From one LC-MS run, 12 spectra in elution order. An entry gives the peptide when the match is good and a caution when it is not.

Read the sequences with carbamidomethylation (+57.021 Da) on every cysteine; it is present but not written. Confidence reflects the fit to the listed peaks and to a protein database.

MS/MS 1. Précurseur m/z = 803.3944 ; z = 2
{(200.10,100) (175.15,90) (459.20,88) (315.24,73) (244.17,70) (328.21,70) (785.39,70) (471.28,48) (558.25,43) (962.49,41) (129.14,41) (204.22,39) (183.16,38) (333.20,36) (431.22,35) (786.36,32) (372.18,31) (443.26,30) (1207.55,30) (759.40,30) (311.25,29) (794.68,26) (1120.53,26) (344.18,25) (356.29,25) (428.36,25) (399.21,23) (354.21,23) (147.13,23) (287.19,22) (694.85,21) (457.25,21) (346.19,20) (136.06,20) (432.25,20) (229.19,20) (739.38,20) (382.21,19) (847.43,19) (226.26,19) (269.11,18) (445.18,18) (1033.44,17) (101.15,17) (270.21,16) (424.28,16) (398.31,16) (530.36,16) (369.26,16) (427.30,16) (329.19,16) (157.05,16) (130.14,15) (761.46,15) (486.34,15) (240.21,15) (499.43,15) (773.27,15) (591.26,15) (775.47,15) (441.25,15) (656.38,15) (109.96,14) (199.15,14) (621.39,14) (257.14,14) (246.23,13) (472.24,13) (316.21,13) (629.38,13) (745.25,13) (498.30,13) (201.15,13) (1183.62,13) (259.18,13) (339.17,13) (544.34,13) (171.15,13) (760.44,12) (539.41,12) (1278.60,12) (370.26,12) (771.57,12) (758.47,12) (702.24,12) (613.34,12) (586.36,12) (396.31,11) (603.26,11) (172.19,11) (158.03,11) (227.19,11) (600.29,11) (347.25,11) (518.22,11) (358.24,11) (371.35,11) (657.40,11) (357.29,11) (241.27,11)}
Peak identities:
  147.13 y1
  244.17 y2
  315.24 y3
  428.36 y4
  499.43 y5
  613.34 y6
  760.44 y7
  847.43 y8
  424.28 y8^2
  962.49 y9
  1033.44 y10
  1120.53 y11
  1207.55 y12
  1278.60 y13
  200.10 b2
  328.21 b3
  399.21 b4
  486.34 b5
  759.40 b8
  129.14 y1-H2O
  183.16 b2-NH3
  382.21 b4-NH3
  794.68 p-H2O^2
Rank 1: AQQASSAN[Deamidated]SFNALAPK [confident]

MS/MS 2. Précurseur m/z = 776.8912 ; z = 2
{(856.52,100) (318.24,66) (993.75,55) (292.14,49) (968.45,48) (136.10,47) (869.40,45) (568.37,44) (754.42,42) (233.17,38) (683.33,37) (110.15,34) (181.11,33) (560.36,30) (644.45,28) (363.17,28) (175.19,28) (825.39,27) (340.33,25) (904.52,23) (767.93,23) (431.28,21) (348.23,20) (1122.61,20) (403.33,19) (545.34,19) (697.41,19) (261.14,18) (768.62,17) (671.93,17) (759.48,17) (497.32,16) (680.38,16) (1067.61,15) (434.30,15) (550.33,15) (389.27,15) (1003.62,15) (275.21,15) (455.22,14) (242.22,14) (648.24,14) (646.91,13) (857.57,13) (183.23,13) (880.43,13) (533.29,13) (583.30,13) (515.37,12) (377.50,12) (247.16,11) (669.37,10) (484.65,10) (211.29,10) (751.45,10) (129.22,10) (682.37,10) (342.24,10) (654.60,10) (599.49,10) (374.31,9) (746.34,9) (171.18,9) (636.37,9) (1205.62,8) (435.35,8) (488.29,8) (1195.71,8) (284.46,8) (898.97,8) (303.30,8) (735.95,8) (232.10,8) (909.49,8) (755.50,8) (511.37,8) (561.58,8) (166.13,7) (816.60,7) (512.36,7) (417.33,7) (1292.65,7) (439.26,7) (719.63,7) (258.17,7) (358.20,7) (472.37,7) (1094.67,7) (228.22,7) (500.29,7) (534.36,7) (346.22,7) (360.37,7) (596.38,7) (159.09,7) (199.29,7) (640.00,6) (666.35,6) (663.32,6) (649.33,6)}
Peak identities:
  175.19 y1
  515.37 y5
  644.45 y6
  759.48 y7
  856.52 y8
  993.75 y9
  1122.61 y10
  1292.65 y12
  646.91 y12^2
  261.14 b2
  318.24 b3
  431.28 b4
  560.36 b5
  697.41 b6
  909.49 b8
  342.24 y3-NH3
  233.17 a2
  403.33 a4
  669.37 a6
  497.32 y9^2 or y5-H2O
  767.93 p-H2O^2
  110.15 imm H
  136.10 imm Y
  857.57 y8 isotope
Rank 1: [Delta:H(2)C(2)]-AYGIEHPDEGVALR [fairly confident]

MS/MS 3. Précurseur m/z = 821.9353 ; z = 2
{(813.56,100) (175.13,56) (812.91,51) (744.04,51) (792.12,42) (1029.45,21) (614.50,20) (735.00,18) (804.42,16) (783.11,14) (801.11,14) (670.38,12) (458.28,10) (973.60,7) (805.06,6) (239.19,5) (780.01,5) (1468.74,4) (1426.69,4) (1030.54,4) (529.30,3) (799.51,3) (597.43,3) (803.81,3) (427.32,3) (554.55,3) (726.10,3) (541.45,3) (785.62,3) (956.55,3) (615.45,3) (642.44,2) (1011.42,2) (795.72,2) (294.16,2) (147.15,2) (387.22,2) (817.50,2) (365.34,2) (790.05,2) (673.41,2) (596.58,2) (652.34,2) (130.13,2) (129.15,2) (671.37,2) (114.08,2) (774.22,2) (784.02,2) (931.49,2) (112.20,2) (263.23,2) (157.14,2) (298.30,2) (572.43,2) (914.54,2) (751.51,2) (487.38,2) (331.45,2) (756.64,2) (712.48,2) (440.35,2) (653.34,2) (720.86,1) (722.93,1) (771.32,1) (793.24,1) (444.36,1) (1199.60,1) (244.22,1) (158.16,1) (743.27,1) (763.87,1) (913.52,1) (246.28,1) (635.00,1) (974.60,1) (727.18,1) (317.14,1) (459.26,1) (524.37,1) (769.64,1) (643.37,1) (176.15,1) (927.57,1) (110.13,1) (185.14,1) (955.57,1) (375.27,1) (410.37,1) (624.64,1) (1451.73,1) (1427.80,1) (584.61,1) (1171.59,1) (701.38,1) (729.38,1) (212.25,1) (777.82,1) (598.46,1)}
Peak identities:
  175.13 y1
  614.50 y5
  365.34 y6^2
  973.60 y8
  673.41 y11^2
  541.45 b4
  670.38 b5
  1029.45 b8
  1468.74 b12
  735.00 b12^2
  597.43 y5-NH3
  956.55 y8-NH3
  1011.42 b8-H2O
  642.44 a5
  812.91 p-H2O^2
  598.46 y5-NH3 isotope
  615.45 y5 isotope
  671.37 b5 isotope
  974.60 y8 isotope
  1030.54 b8 isotope
Rank 1: [Acetyl]-VRENEPFDVALRR [fairly confident]

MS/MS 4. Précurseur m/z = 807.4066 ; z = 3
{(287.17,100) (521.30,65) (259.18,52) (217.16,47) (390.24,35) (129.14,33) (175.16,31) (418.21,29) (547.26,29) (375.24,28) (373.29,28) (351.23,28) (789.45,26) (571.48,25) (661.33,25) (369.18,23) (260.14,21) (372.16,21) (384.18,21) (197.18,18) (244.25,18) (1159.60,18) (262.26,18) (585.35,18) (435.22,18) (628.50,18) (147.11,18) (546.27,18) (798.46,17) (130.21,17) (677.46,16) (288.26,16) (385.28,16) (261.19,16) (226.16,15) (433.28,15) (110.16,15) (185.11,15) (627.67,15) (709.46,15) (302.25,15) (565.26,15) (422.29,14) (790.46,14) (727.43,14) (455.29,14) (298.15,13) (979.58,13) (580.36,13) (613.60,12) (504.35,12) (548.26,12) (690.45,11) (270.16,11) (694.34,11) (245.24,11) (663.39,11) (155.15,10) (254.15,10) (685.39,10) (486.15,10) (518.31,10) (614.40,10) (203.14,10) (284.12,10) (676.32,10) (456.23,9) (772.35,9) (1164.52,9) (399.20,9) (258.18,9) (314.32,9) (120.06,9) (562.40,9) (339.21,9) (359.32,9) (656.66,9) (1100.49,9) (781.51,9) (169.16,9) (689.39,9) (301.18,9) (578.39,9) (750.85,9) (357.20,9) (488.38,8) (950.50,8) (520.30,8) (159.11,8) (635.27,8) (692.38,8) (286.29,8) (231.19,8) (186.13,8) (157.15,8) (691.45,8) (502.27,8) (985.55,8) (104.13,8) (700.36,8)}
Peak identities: nothing assigned
Rank 1: no confident match

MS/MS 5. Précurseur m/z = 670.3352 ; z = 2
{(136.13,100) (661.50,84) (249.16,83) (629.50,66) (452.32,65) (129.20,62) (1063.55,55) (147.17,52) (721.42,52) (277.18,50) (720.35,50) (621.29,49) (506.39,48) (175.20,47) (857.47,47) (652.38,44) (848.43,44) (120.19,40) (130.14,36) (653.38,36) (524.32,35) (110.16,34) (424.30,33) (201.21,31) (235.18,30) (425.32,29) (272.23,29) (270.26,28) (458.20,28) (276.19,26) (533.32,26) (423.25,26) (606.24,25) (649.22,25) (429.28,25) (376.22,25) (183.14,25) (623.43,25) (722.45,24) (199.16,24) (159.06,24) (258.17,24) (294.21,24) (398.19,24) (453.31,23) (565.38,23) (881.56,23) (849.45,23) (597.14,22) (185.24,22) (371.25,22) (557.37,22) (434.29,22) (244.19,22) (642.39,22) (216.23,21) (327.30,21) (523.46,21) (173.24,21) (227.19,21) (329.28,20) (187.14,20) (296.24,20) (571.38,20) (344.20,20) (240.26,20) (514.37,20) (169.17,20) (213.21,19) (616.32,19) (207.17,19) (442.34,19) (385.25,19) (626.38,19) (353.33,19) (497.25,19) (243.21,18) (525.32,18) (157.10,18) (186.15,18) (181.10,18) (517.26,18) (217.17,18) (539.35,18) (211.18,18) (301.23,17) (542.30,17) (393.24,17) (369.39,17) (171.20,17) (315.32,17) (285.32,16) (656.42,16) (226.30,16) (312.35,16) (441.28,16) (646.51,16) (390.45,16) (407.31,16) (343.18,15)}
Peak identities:
  175.20 y1
  393.24 y2
  506.39 y3
  621.29 y4
  720.35 y5
  848.43 y6
  1063.55 y8
  277.18 b2
  157.10 y1-H2O
  376.22 y2-NH3
  249.16 a2
  661.50 p-H2O^2
  849.45 y6 isotope
Rank 1: YLSQQVDIW[Dioxidation]R [fairly confident]

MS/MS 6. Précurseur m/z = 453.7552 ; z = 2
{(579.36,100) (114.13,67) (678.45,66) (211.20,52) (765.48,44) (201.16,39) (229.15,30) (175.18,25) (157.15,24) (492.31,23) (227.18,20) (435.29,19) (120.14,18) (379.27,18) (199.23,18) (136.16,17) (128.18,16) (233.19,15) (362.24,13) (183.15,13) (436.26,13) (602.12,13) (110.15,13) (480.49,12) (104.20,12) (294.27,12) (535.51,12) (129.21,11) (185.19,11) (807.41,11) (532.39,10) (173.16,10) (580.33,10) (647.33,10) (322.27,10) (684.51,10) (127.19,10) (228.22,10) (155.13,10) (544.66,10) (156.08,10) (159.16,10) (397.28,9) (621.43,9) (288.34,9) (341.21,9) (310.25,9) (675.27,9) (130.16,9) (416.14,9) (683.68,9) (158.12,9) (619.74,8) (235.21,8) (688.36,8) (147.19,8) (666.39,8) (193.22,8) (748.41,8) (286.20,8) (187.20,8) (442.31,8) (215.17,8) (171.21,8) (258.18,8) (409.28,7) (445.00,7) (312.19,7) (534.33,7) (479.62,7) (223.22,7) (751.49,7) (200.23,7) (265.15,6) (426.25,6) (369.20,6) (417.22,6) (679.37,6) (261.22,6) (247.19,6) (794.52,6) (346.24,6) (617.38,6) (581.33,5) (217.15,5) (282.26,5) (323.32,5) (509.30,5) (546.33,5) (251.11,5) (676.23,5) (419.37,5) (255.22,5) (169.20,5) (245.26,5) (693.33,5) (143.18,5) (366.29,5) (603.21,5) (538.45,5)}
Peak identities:
  175.18 y1
  288.34 y2
  538.45 y4
  128.18 b1
  199.23 b2
  312.19 b3
  369.20 b4
  532.39 b5
  157.15 y1-H2O
  294.27 b3-H2O
  171.21 a2
  136.16 imm Y
Rank 1: [Delta:H(2)C(2)]-TALGYSLR [doubtful]; or IDGIGLYR [doubtful]
Another sequence also explains some of the peaks.

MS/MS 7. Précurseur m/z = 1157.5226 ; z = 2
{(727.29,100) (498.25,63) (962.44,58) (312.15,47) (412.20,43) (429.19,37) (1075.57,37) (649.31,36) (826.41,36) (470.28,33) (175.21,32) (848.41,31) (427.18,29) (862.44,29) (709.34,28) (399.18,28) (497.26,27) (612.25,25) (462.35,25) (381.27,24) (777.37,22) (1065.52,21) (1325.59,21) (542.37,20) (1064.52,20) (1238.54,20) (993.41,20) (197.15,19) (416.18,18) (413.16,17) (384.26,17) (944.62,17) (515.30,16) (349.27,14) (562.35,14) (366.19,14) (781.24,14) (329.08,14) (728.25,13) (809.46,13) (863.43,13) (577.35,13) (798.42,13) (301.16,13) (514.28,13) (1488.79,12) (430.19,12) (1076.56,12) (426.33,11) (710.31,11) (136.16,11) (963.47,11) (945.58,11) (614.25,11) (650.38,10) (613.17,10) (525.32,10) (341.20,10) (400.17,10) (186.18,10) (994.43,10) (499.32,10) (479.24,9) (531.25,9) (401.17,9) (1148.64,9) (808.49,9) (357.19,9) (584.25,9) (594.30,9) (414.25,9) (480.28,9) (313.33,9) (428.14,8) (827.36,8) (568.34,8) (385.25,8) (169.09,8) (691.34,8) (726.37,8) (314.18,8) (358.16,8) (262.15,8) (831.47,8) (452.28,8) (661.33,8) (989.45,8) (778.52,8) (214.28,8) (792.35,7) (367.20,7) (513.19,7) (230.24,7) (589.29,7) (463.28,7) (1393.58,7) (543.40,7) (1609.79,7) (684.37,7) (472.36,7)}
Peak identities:
  175.21 y1
  262.15 y2
  349.27 y3
  691.34 y7
  726.37 y15^2
  230.24 b2
  329.08 b3
  649.31 b5
  962.44 b8
  831.47 y9-H2O
  989.45 y11-H2O
  312.15 b3-NH3
  1075.57 b9-H2O
  301.16 a3
  1065.52 a9
  1148.64 p-H2O^2
  136.16 imm Y
  650.38 b5 isotope
  963.47 b8 isotope
Rank 1: NDVYR[Deamidated]VDVMDVSASAGNGNSSR [doubtful]; or N[Deamidated]DVYRVDVMDVSASAGNGNSSR [doubtful]
Too few site-determining ions to place the modification firmly.

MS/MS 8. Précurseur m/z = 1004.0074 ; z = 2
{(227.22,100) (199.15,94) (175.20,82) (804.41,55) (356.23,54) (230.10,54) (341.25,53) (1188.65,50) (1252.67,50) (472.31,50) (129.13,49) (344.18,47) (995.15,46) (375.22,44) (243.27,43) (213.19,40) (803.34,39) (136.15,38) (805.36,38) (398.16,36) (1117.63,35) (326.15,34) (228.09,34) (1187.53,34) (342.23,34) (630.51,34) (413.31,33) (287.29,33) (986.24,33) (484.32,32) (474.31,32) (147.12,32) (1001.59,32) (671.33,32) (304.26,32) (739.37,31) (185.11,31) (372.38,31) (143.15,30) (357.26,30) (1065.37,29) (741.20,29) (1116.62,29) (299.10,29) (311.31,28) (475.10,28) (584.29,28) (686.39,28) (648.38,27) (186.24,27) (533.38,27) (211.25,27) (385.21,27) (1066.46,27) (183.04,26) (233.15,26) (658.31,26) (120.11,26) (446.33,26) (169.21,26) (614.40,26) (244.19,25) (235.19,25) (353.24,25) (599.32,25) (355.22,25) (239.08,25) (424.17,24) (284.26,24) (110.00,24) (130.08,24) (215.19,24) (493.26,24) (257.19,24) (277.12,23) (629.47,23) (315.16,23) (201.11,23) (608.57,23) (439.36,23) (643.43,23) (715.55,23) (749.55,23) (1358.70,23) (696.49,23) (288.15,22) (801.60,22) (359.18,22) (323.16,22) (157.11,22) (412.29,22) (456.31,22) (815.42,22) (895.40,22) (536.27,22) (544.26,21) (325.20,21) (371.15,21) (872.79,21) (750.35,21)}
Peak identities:
  175.20 y1
  304.26 y2
  375.22 y3
  474.31 y4
  1065.37 y9
  533.38 y9^2
  227.22 b2
  356.23 b3
  157.11 y1-H2O
  456.31 y4-H2O
  439.36 b4-H2O
  199.15 a2
  614.40 a6
Rank 1: LLETQGIADTTLEM[Oxidation]VAER as its M+1 isotope [tentative]; or LLETQ[Deamidated]GIADTTLEM[Oxidation]VAER [doubtful]
The 1 Da shift has two readings: isotope or deamidation.

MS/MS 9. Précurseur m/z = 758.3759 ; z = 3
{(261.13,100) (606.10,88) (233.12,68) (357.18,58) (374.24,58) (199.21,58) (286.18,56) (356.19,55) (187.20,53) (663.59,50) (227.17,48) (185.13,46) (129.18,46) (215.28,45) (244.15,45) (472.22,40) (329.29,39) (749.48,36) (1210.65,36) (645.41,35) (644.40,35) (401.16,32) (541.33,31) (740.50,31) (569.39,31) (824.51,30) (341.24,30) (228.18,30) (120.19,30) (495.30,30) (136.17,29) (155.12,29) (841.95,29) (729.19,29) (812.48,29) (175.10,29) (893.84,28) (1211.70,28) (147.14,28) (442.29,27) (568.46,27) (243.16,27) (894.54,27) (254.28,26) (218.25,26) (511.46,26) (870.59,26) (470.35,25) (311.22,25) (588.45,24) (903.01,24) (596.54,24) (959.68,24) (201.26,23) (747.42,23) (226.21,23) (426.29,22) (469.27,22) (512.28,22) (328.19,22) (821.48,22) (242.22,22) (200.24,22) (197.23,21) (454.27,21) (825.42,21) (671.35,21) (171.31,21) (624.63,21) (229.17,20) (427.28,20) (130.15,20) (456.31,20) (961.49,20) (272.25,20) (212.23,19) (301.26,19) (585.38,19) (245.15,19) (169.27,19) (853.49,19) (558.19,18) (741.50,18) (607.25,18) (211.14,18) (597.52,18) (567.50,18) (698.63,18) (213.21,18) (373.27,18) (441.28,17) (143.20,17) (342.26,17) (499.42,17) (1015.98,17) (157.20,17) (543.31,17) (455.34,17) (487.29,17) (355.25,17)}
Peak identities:
  147.14 y1
  261.13 y2
  568.46 y10^2
  747.42 y14^2
  959.68 y18^2
  227.17 b2
  356.19 b3
  129.18 y1-H2O
  243.16 y2-H2O
  199.21 a2
  328.19 a3
Rank 1: LLEGR[Deamidated]LPDGADLSRMQDGSNK [tentative]; or LLEGRLPDGADLSRMQ[Deamidated]DGSNK [doubtful]; or LLEGRLPDGADLSR[Deamidated]MQDGSNK [doubtful]
Too few site-determining ions to place the modification firmly.

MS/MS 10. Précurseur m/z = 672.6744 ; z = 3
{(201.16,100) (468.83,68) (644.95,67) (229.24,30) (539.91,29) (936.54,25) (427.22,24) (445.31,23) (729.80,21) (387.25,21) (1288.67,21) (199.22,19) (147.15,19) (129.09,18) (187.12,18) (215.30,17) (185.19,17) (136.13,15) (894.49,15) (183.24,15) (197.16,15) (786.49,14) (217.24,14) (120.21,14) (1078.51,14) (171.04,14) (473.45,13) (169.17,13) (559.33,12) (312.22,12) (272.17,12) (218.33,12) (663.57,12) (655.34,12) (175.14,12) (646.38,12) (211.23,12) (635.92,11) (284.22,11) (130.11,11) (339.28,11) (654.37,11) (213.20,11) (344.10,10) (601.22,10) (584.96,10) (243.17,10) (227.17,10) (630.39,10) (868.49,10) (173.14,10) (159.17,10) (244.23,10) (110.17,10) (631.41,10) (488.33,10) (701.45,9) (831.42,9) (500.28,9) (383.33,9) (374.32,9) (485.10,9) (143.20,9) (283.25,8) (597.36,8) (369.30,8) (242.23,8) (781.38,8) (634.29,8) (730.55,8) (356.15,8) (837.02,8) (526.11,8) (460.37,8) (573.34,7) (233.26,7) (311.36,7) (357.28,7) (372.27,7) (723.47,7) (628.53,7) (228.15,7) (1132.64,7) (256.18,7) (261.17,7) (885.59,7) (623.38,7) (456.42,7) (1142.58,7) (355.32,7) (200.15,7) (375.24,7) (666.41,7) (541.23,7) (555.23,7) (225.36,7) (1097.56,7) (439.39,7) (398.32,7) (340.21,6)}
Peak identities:
  147.15 y1
  159.17 y3^2
  374.32 y4
  666.41 y6
  723.47 y7
  1078.51 y9
  539.91 y9^2
  1288.67 y11
  644.95 y11^2
  701.45 y12^2
  729.80 y13^2
  786.49 y14^2
  837.02 y15^2
  894.49 y16^2
  229.24 b2
  344.10 b3
  445.31 b4
  129.09 y1-H2O
  885.59 y16-H2O^2
  427.22 b4-H2O
  597.36 b6-H2O
  201.16 a2
  110.17 imm H
  136.13 imm Y
Rank 1: DIDTIGIPIHW[Dioxidation]GYEGVAK [fairly confident]

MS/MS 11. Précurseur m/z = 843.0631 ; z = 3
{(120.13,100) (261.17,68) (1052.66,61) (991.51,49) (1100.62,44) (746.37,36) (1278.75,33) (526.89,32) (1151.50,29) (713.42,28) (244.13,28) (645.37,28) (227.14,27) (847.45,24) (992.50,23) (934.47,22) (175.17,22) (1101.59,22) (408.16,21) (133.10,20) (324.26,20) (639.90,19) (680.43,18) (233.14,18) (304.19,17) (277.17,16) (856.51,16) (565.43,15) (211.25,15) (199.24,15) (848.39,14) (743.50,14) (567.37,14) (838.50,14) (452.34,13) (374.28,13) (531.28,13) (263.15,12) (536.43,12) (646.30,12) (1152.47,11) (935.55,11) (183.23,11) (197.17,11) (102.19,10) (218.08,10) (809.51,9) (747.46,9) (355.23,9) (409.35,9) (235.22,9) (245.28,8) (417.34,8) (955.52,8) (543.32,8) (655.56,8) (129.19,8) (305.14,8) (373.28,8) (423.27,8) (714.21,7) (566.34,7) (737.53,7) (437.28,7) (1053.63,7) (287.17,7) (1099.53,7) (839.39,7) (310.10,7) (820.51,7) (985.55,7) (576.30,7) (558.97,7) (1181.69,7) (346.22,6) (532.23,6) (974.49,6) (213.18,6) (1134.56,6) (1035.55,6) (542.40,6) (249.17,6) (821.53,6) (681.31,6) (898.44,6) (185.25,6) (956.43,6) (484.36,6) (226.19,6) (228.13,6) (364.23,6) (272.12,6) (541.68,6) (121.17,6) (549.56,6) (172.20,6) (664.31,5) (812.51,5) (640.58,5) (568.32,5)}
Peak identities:
  175.17 y1
  304.19 y2
  417.34 y3
  531.28 y4
  645.37 y5
  746.37 y6
  847.45 y7
  934.47 y8
  991.51 y9
  1151.50 y10
  576.30 y10^2
  211.25 b2
  324.26 b3
  437.28 b4
  565.43 b5
  680.43 b6
  737.53 b7
  838.50 b8
  985.55 b9
  1100.62 b10
  287.17 y2-NH3
  974.49 y9-NH3
  1134.56 y10-NH3
  820.51 b8-H2O
  183.23 a2
  120.13 imm F
  566.34 b5 isotope
  646.30 y5 isotope
  681.31 b6 isotope
  747.46 y6 isotope
  839.39 b8 isotope
  848.39 y7 isotope
  935.55 y8 isotope
  992.50 y9 isotope
  1101.59 b10 isotope
  1152.47 y10 isotope
Rank 1: IPLLQN[Deamidated]GTFDFECGSTTNNLER [fairly confident]; or IPLLQ[Deamidated]NGTFDFECGSTTNNLER [doubtful]
Too few site-determining ions to place the modification firmly.

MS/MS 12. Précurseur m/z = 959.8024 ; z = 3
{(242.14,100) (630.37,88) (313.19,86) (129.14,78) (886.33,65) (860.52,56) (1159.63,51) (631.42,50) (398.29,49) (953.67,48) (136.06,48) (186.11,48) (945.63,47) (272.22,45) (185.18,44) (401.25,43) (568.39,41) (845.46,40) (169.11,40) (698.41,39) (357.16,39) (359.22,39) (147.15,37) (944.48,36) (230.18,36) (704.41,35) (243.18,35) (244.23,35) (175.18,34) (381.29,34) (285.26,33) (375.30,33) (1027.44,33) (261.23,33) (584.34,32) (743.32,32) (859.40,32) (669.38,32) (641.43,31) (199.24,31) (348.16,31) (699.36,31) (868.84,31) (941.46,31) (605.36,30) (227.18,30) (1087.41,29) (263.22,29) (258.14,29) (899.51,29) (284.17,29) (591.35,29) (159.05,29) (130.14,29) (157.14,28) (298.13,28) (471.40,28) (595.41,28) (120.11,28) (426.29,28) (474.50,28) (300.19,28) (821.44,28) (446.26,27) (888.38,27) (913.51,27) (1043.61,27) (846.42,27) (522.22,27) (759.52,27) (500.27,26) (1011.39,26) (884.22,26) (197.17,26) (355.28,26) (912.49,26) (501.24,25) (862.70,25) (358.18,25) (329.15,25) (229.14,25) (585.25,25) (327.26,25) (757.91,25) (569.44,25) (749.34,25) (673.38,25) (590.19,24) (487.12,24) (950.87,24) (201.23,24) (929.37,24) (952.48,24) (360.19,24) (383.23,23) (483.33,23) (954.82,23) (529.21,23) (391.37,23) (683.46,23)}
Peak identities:
  175.18 y1
  272.22 y2
  359.22 y3
  584.34 y5
  641.43 y6
  698.41 y7
  845.46 y8
  944.48 y9
  1043.61 y10
  263.22 b2
  391.37 b4
  591.35 b6
  704.41 b7
  157.14 y1-H2O
  953.67 p-H2O^3
  120.11 imm F
  136.06 imm Y
  846.42 y8 isotope
Rank 1: VYAGEALPPNADEFDMLVVFGGPQSPR as its M+1 isotope [confident]

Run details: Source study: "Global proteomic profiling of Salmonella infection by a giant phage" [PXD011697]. The biological source of the sample is Salmonella phage SPN3US. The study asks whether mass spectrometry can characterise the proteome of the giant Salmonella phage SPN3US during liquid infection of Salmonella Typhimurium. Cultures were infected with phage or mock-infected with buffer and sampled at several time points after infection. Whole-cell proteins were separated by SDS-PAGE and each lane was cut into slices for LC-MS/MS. The sample: material: cells; medium: M9CA medium with glucose. Cleavage enzyme: trypsin. Instrument of acquisition: Orbitrap Fusion Lumos. The fragment scans are low resolution (about ±0.5 m/z).